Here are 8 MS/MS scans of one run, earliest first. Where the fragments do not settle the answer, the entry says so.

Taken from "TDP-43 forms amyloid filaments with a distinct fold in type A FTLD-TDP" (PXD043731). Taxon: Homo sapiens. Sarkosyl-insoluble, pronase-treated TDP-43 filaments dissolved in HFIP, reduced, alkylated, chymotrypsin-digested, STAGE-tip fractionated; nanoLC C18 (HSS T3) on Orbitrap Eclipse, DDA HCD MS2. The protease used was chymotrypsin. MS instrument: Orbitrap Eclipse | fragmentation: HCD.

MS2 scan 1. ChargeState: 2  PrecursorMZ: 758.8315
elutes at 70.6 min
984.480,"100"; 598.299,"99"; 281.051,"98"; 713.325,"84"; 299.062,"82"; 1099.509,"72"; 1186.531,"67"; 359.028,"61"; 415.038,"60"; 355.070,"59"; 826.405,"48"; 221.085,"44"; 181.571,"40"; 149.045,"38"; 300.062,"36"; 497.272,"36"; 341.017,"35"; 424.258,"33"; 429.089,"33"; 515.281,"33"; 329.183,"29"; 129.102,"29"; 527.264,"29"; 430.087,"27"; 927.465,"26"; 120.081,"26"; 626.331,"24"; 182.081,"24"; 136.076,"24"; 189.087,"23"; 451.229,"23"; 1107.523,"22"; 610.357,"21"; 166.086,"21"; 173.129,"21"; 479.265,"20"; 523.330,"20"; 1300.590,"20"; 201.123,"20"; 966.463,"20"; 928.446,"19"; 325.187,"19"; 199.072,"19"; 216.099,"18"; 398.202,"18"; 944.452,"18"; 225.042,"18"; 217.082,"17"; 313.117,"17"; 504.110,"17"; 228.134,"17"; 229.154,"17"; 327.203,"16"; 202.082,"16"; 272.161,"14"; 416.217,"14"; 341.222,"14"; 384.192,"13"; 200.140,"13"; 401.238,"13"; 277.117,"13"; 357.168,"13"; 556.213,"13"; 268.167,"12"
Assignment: DTNSDGTIDFREF (firm)
Protein: Neuron-specific calcium-binding protein hippocalcin (HPCA, P84074); Residues: 73-85
Annotation:
984.480,"100" [y8+]; 598.299,"99" [y4+]; 281.051,"98" [?]; 713.325,"84" [y5+]; 299.062,"82" [?]; 1099.509,"72" [y9+]; 1186.531,"67" [y10+]; 359.028,"61" [?]; 415.038,"60" [?]; 355.070,"59" [?]; 826.405,"48" [y6+]; 221.085,"44" [?]; 181.571,"40" [?]; 149.045,"38" [?]; 300.062,"36" [?]; 497.272,"36" [?]; 341.017,"35" [?]; 424.258,"33" [?]; 429.089,"33" [?]; 515.281,"33" [?]; 329.183,"29" [?]; 129.102,"29" [?]; 527.264,"29" [?]; 430.087,"27" [?]; 927.465,"26" [y7+]; 120.081,"26" [imm(F)]; 626.331,"24" [?]; 182.081,"24" [?]; 136.076,"24" [?]; 189.087,"23" [a2+]; 451.229,"23" [y3+]; 1107.523,"22" [?]; 610.357,"21" [?]; 166.086,"21" [y1+]; 173.129,"21" [?]; 479.265,"20" [?]; 523.330,"20" [?]; 1300.590,"20" [y11+]; 201.123,"20" [?]; 966.463,"20" [y8-H2O+]; 928.446,"19" [?]; 325.187,"19" [?]; 199.072,"19" [b2-H2O+]; 216.099,"18" [?]; 398.202,"18" [?]; 944.452,"18" [?]; 225.042,"18" [?]; 217.082,"17" [b2+]; 313.117,"17" [b3-H2O+]; 504.110,"17" [?]; 228.134,"17" [?]; 229.154,"17" [?]; 327.203,"16" [?]; 202.082,"16" [?]; 272.161,"14" [internal-GTI]; 416.217,"14" [?]; 341.222,"14" [?]; 384.192,"13" [?]; 200.140,"13" [?]; 401.238,"13" [?]; 277.117,"13" [y2-H2O+]; 357.168,"13" [?]; 556.213,"13" [?]; 268.167,"12" [?]

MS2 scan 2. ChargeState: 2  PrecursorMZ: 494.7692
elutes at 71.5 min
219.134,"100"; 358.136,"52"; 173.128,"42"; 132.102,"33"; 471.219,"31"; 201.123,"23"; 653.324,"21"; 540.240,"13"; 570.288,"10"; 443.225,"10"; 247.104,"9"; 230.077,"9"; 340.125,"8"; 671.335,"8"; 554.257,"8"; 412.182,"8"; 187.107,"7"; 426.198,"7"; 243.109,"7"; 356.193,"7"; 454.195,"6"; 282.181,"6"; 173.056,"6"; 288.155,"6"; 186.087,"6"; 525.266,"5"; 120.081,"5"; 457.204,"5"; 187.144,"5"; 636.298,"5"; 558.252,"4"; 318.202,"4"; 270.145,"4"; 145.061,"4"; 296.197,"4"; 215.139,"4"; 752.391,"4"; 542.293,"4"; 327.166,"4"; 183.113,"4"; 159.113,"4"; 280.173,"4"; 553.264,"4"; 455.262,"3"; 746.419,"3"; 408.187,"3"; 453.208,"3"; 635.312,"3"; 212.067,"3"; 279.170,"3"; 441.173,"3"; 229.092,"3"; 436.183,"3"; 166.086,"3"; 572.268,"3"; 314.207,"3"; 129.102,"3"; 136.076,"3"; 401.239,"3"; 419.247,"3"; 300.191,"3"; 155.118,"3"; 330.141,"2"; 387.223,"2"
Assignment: DGGQIVTVSL (firm)
Protein: Excitatory amino acid transporter 2 (SLC1A2, P43004); Residues: 421-430
Annotation:
219.134,"100" [y2+]; 358.136,"52" [b4+]; 173.128,"42" [?]; 132.102,"33" [y1+]; 471.219,"31" [b5+]; 201.123,"23" [y2-H2O+]; 653.324,"21" [b7-H2O+]; 540.240,"13" [?]; 570.288,"10" [b6+]; 443.225,"10" [a5+]; 247.104,"9" [?]; 230.077,"9" [b3+]; 340.125,"8" [b4-H2O+]; 671.335,"8" [b7+]; 554.257,"8" [?]; 412.182,"8" [?]; 187.107,"7" [internal-VS]; 426.198,"7" [?]; 243.109,"7" [internal-GGQ]; 356.193,"7" [internal-GGQI]; 454.195,"6" [b5-NH3+]; 282.181,"6" [?]; 173.056,"6" [b2+]; 288.155,"6" [internal-TVS]; 186.087,"6" [internal-GQ]; 525.266,"5" [?]; 120.081,"5" [?]; 457.204,"5" [?]; 187.144,"5" [?]; 636.298,"5" [?]; 558.252,"4" [?]; 318.202,"4" [y3+]; 270.145,"4" [internal-TVS-H2O]; 145.061,"4" [a2+]; 296.197,"4" [internal-IVT-H2O]; 215.139,"4" [?]; 752.391,"4" [b8-H2O+]; 542.293,"4" [a6+]; 327.166,"4" [?]; 183.113,"4" [?]; 159.113,"4" [internal-VS-CO]; 280.173,"4" [?]; 553.264,"4" [b6-NH3+]; 455.262,"3" [?]; 746.419,"3" [?]; 408.187,"3" [?]; 453.208,"3" [b5-H2O+]; 635.312,"3" [?]; 212.067,"3" [b3-H2O+]; 279.170,"3" [?]; 441.173,"3" [?]; 229.092,"3" [?]; 436.183,"3" [?]; 166.086,"3" [?]; 572.268,"3" [?]; 314.207,"3" [internal-IVT]; 129.102,"3" [?]; 136.076,"3" [?]; 401.239,"3" [y4-H2O+]; 419.247,"3" [y4+]; 300.191,"3" [y3-H2O+]; 155.118,"3" [?]; 330.141,"2" [a4+]; 387.223,"2" [internal-VTVS]

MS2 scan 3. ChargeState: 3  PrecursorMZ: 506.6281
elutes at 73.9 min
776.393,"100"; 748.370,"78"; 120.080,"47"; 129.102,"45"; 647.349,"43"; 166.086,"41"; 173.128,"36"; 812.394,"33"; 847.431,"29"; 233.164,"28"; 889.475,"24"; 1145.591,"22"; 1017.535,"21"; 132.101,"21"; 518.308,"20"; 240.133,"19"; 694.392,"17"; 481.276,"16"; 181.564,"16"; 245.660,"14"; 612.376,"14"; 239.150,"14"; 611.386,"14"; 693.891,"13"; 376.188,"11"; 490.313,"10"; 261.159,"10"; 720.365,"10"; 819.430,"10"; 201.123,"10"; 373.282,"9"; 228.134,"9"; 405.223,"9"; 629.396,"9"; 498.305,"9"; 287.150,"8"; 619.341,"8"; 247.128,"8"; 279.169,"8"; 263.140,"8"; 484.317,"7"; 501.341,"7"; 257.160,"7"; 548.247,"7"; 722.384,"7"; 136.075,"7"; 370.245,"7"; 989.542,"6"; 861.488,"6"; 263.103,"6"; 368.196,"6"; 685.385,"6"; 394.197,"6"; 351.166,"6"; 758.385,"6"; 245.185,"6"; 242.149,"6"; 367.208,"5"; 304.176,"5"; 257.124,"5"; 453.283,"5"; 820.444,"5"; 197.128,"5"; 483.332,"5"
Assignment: FRTIEELQQKIL (firm)
Annotation:
776.393,"100" [b6+]; 748.370,"78" [?]; 120.080,"47" [imm(F)]; 129.102,"45" [?]; 647.349,"43" [b5+]; 166.086,"41" [?]; 173.128,"36" [?]; 812.394,"33" [?]; 847.431,"29" [?]; 233.164,"28" [?]; 889.475,"24" [b7+]; 1145.591,"22" [b9+]; 1017.535,"21" [b8+]; 132.101,"21" [y1+]; 518.308,"20" [b4+]; 240.133,"19" [?]; 694.392,"17" [b11++ iso1]; 481.276,"16" [?]; 181.564,"16" [?]; 245.660,"14" [?]; 612.376,"14" [y5-NH3+]; 239.150,"14" [?]; 611.386,"14" [?]; 693.891,"13" [b11++]; 376.188,"11" [?]; 490.313,"10" [a4+]; 261.159,"10" [?]; 720.365,"10" [?]; 819.430,"10" [?]; 201.123,"10" [?]; 373.282,"9" [y3+]; 228.134,"9" [?]; 405.223,"9" [b3+]; 629.396,"9" [y5+]; 498.305,"9" [internal-LQQK]; 287.150,"8" [b2-NH3+]; 619.341,"8" [?]; 247.128,"8" [?]; 279.169,"8" [?]; 263.140,"8" [?]; 484.317,"7" [y4-NH3+]; 501.341,"7" [y4+]; 257.160,"7" [?]; 548.247,"7" [?]; 722.384,"7" [?]; 136.075,"7" [?]; 370.245,"7" [internal-QKI]; 989.542,"6" [a8+]; 861.488,"6" [?]; 263.103,"6" [?]; 368.196,"6" [?]; 685.385,"6" [?]; 394.197,"6" [?]; 351.166,"6" [?]; 758.385,"6" [b6-H2O+]; 245.185,"6" [y2+]; 242.149,"6" [?]; 367.208,"5" [?]; 304.176,"5" [b2+]; 257.124,"5" [?]; 453.283,"5" [?]; 820.444,"5" [?]; 197.128,"5" [?]; 483.332,"5" [?]

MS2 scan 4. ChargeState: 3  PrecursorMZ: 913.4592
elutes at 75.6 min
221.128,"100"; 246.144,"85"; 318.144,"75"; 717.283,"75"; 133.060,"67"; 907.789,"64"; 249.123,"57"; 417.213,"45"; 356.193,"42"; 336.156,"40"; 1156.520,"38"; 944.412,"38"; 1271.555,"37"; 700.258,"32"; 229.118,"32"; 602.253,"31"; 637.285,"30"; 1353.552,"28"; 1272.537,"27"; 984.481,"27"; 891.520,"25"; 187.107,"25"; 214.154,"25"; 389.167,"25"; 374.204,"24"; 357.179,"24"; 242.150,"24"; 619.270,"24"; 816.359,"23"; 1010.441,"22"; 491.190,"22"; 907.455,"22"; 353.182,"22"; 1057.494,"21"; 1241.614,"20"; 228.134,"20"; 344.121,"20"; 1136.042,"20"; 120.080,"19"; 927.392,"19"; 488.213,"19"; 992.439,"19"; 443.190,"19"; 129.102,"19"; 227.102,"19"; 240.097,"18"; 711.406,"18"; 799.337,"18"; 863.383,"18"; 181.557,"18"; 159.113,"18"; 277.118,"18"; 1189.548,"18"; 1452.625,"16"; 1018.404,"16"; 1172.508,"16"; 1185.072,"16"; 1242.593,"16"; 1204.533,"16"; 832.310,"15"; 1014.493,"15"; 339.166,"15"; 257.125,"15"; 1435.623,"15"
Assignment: QQIVDKTIINADKDGDGRISFEEF (tentative)
Annotation:
221.128,"100" [?]; 246.144,"85" [?]; 318.144,"75" [?]; 717.283,"75" [?]; 133.060,"67" [?]; 907.789,"64" [precursor-NH3+++]; 249.123,"57" [?]; 417.213,"45" [?]; 356.193,"42" [?]; 336.156,"40" [?]; 1156.520,"38" [y10+]; 944.412,"38" [?]; 1271.555,"37" [y11+]; 700.258,"32" [?]; 229.118,"32" [?]; 602.253,"31" [?]; 637.285,"30" [?]; 1353.552,"28" [?]; 1272.537,"27" [?]; 984.481,"27" [y8+]; 891.520,"25" [?]; 187.107,"25" [?]; 214.154,"25" [?]; 389.167,"25" [?]; 374.204,"24" [?]; 357.179,"24" [?]; 242.150,"24" [?]; 619.270,"24" [?]; 816.359,"23" [?]; 1010.441,"22" [?]; 491.190,"22" [?]; 907.455,"22" [precursor-H2O+++]; 353.182,"22" [b3-NH3+]; 1057.494,"21" [?]; 1241.614,"20" [y22++]; 228.134,"20" [?]; 344.121,"20" [?]; 1136.042,"20" [?]; 120.080,"19" [imm(F)]; 927.392,"19" [?]; 488.213,"19" [?]; 992.439,"19" [?]; 443.190,"19" [?]; 129.102,"19" [?]; 227.102,"19" [?]; 240.097,"18" [b2-NH3+]; 711.406,"18" [?]; 799.337,"18" [?]; 863.383,"18" [?]; 181.557,"18" [?]; 159.113,"18" [?]; 277.118,"18" [y2-H2O+]; 1189.548,"18" [?]; 1452.625,"16" [?]; 1018.404,"16" [?]; 1172.508,"16" [?]; 1185.072,"16" [y21++]; 1242.593,"16" [?]; 1204.533,"16" [?]; 832.310,"15" [?]; 1014.493,"15" [?]; 339.166,"15" [?]; 257.125,"15" [b2+]; 1435.623,"15" [?]

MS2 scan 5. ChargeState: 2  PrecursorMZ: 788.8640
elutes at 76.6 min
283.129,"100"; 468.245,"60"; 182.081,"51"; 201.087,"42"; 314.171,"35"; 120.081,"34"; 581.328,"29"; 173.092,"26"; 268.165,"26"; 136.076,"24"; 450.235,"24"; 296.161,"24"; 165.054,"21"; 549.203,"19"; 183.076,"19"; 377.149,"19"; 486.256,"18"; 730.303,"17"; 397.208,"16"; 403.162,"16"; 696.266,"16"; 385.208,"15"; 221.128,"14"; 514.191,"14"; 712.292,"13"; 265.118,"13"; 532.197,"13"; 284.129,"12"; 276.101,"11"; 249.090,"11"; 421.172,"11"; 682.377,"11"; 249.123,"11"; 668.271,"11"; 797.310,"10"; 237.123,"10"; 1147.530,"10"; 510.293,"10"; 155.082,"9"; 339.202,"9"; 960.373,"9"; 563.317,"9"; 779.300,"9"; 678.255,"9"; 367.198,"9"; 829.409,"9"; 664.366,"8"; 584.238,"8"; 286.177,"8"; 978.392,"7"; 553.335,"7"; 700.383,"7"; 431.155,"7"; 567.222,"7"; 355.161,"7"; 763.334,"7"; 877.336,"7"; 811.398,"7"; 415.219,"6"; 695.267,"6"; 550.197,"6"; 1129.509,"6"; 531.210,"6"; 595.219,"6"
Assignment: EALATITM[Oxidation]QDGFTY (firm)
Protein: Myelin and lymphocyte protein (MAL, P21145); Residues: 106-119
Annotation:
283.129,"100" [y2+]; 468.245,"60" [b5-H2O+]; 182.081,"51" [y1+]; 201.087,"42" [b2+]; 314.171,"35" [b3+]; 120.081,"34" [imm(F)]; 581.328,"29" [b6-H2O+]; 173.092,"26" [a2+]; 268.165,"26" [?]; 136.076,"24" [imm(Y)]; 450.235,"24" [?]; 296.161,"24" [b3-H2O+]; 165.054,"21" [?]; 549.203,"19" [?]; 183.076,"19" [b2-H2O+]; 377.149,"19" [internal-TM[Oxidation]Q]; 486.256,"18" [b5+]; 730.303,"17" [y6+]; 397.208,"16" [?]; 403.162,"16" [?]; 696.266,"16" [?]; 385.208,"15" [b4+]; 221.128,"14" [internal-FT-CO]; 514.191,"14" [?]; 712.292,"13" [y6-H2O+]; 265.118,"13" [y2-H2O+]; 532.197,"13" [?]; 284.129,"12" [?]; 276.101,"11" [internal-M[Oxidation]Q]; 249.090,"11" [internal-TM[Oxidation]]; 421.172,"11" [internal-DGFT]; 682.377,"11" [b7-H2O+]; 249.123,"11" [internal-FT]; 668.271,"11" [?]; 797.310,"10" [?]; 237.123,"10" [?]; 1147.530,"10" [b11+]; 510.293,"10" [?]; 155.082,"9" [?]; 339.202,"9" [?]; 960.373,"9" [y8-H2O+]; 563.317,"9" [?]; 779.300,"9" [?]; 678.255,"9" [?]; 367.198,"9" [b4-H2O+]; 829.409,"9" [b8-H2O+]; 664.366,"8" [?]; 584.238,"8" [y5-H2O+]; 286.177,"8" [a3+]; 978.392,"7" [y8+]; 553.335,"7" [?]; 700.383,"7" [b7+]; 431.155,"7" [?]; 567.222,"7" [?]; 355.161,"7" [?]; 763.334,"7" [?]; 877.336,"7" [y7+]; 811.398,"7" [?]; 415.219,"6" [?]; 695.267,"6" [?]; 550.197,"6" [?]; 1129.509,"6" [b11-H2O+]; 531.210,"6" [?]; 595.219,"6" [?]

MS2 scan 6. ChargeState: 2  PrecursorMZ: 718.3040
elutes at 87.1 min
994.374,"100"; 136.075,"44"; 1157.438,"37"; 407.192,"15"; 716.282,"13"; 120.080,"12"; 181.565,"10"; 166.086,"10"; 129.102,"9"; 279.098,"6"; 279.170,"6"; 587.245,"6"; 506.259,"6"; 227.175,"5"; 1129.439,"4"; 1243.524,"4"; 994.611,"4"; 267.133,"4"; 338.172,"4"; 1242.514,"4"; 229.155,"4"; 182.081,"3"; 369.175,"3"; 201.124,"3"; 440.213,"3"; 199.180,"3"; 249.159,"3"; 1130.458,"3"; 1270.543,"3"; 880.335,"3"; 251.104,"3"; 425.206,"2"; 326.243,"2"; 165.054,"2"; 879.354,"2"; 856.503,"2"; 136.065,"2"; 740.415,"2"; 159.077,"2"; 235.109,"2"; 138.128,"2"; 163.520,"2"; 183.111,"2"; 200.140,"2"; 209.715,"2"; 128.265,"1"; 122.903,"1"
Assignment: [Acetyl]-GTRDDEYDYLF (firm)
Annotation:
994.374,"100" [b8+]; 136.075,"44" [imm(Y)]; 1157.438,"37" [b9+]; 407.192,"15" [?]; 716.282,"13" [b6+]; 120.080,"12" [imm(F)]; 181.565,"10" [?]; 166.086,"10" [y1+]; 129.102,"9" [?]; 279.098,"6" [internal-YD]; 279.170,"6" [y2+]; 587.245,"6" [b5+]; 506.259,"6" [?]; 227.175,"5" [?]; 1129.439,"4" [a9+]; 1243.524,"4" [?]; 994.611,"4" [?]; 267.133,"4" [?]; 338.172,"4" [?]; 1242.514,"4" [?]; 229.155,"4" [?]; 182.081,"3" [?]; 369.175,"3" [?]; 201.124,"3" [?]; 440.213,"3" [?]; 199.180,"3" [?]; 249.159,"3" [?]; 1130.458,"3" [?]; 1270.543,"3" [b10+]; 880.335,"3" [?]; 251.104,"3" [internal-YD-CO]; 425.206,"2" [?]; 326.243,"2" [?]; 165.054,"2" [?]; 879.354,"2" [b7+]; 856.503,"2" [?]; 136.065,"2" [?]; 740.415,"2" [?]; 159.077,"2" [?]; 235.109,"2" [?]; 138.128,"2" [?]; 163.520,"2" [?]; 183.111,"2" [?]; 200.140,"2" [?]; 209.715,"2" [?]; 128.265,"1" [?]; 122.903,"1" [?]

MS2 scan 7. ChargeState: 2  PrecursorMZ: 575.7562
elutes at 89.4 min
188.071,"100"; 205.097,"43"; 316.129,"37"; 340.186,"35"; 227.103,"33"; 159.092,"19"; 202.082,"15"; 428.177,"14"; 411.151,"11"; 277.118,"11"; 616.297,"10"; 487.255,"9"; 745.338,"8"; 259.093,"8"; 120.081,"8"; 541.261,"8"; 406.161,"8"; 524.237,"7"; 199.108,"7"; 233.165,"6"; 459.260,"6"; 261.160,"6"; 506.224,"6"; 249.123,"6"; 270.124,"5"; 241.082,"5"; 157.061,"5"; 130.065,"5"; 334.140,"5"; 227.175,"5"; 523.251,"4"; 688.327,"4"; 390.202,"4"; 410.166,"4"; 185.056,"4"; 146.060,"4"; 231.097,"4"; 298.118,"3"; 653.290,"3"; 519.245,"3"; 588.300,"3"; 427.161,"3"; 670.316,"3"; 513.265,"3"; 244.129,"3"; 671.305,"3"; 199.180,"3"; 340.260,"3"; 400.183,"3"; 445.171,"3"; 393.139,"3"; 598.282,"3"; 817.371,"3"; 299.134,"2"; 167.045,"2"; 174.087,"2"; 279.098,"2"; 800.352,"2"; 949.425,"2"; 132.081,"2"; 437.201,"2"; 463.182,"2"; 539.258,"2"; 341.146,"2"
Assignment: SNPELFEEW (firm)
Protein: Aspartate aminotransferase, cytoplasmic (GOT1, P17174); Residues: 312-320
Annotation:
188.071,"100" [?]; 205.097,"43" [y1+]; 316.129,"37" [y2-H2O+]; 340.186,"35" [internal-PEL]; 227.103,"33" [?]; 159.092,"19" [imm(W)]; 202.082,"15" [b2+]; 428.177,"14" [b4+]; 411.151,"11" [b4-NH3+]; 277.118,"11" [?]; 616.297,"10" [internal-PELFE]; 487.255,"9" [internal-PELF]; 745.338,"8" [internal-PELFEE]; 259.093,"8" [?]; 120.081,"8" [imm(F)]; 541.261,"8" [b5+]; 406.161,"8" [internal-FEE]; 524.237,"7" [b5-NH3+]; 199.108,"7" [?]; 233.165,"6" [?]; 459.260,"6" [?]; 261.160,"6" [?]; 506.224,"6" [?]; 249.123,"6" [?]; 270.124,"5" [?]; 241.082,"5" [?]; 157.061,"5" [?]; 130.065,"5" [?]; 334.140,"5" [y2+]; 227.175,"5" [?]; 523.251,"4" [b5-H2O+]; 688.327,"4" [b6+]; 390.202,"4" [internal-ELF]; 410.166,"4" [b4-H2O+]; 185.056,"4" [b2-NH3+]; 146.060,"4" [?]; 231.097,"4" [?]; 298.118,"3" [?]; 653.290,"3" [?]; 519.245,"3" [internal-ELFE]; 588.300,"3" [?]; 427.161,"3" [?]; 670.316,"3" [b6-H2O+]; 513.265,"3" [a5+]; 244.129,"3" [?]; 671.305,"3" [b6-NH3+]; 199.180,"3" [?]; 340.260,"3" [?]; 400.183,"3" [a4+]; 445.171,"3" [y3-H2O+]; 393.139,"3" [?]; 598.282,"3" [?]; 817.371,"3" [b7+]; 299.134,"2" [b3+]; 167.045,"2" [?]; 174.087,"2" [a2+]; 279.098,"2" [?]; 800.352,"2" [b7-NH3+]; 949.425,"2" [y7+]; 132.081,"2" [?]; 437.201,"2" [?]; 463.182,"2" [y3+]; 539.258,"2" [?]; 341.146,"2" [internal-NPE]

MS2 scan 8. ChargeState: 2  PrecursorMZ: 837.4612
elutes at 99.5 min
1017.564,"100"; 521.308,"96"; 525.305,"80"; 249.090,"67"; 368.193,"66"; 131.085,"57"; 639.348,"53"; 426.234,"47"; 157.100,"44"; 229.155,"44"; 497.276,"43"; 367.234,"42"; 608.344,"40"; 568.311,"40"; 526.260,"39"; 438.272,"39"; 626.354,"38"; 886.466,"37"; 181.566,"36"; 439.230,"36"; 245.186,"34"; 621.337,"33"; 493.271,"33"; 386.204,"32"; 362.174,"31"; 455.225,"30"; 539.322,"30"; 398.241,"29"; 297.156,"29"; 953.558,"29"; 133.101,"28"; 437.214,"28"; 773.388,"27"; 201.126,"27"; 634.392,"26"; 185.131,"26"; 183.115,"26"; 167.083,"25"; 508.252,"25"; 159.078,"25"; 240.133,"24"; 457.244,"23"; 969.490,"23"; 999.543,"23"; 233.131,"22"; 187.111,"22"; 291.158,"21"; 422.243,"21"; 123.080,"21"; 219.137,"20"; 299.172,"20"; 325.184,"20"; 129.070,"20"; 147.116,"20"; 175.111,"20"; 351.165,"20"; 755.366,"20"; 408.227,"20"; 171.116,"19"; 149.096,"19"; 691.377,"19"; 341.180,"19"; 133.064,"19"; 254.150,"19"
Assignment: ASVGAASIPSAGLVTM[Oxidation]LL (good)
Protein: Excitatory amino acid transporter 2 (SLC1A2, P43004); Residues: 435-452
Annotation:
1017.564,"100" [y10+]; 521.308,"96" [?]; 525.305,"80" [internal-PSAGLV]; 249.090,"67" [?]; 368.193,"66" [b5-H2O+]; 131.085,"57" [?]; 639.348,"53" [b8-H2O+]; 426.234,"47" [internal-PSAGL]; 157.100,"44" [?]; 229.155,"44" [?]; 497.276,"43" [?]; 367.234,"42" [?]; 608.344,"40" [?]; 568.311,"40" [?]; 526.260,"39" [b7-H2O+]; 438.272,"39" [?]; 626.354,"38" [?]; 886.466,"37" [?]; 181.566,"36" [?]; 439.230,"36" [b6-H2O+]; 245.186,"34" [y2+]; 621.337,"33" [?]; 493.271,"33" [y4+]; 386.204,"32" [b5+]; 362.174,"31" [internal-TM[Oxidation]L]; 455.225,"30" [?]; 539.322,"30" [?]; 398.241,"29" [?]; 297.156,"29" [b4-H2O+]; 953.558,"29" [?]; 133.101,"28" [?]; 437.214,"28" [?]; 773.388,"27" [?]; 201.126,"27" [?]; 634.392,"26" [?]; 185.131,"26" [?]; 183.115,"26" [?]; 167.083,"25" [?]; 508.252,"25" [?]; 159.078,"25" [b2+]; 240.133,"24" [b3-H2O+]; 457.244,"23" [b6+]; 969.490,"23" [b12+]; 999.543,"23" [y10-H2O+]; 233.131,"22" [?]; 187.111,"22" [?]; 291.158,"21" [?]; 422.243,"21" [?]; 123.080,"21" [?]; 219.137,"20" [?]; 299.172,"20" [internal-VGAA]; 325.184,"20" [?]; 129.070,"20" [?]; 147.116,"20" [?]; 175.111,"20" [?]; 351.165,"20" [?]; 755.366,"20" [?]; 408.227,"20" [?]; 171.116,"19" [?]; 149.096,"19" [?]; 691.377,"19" [?]; 341.180,"19" [?]; 133.064,"19" [?]; 254.150,"19" [?]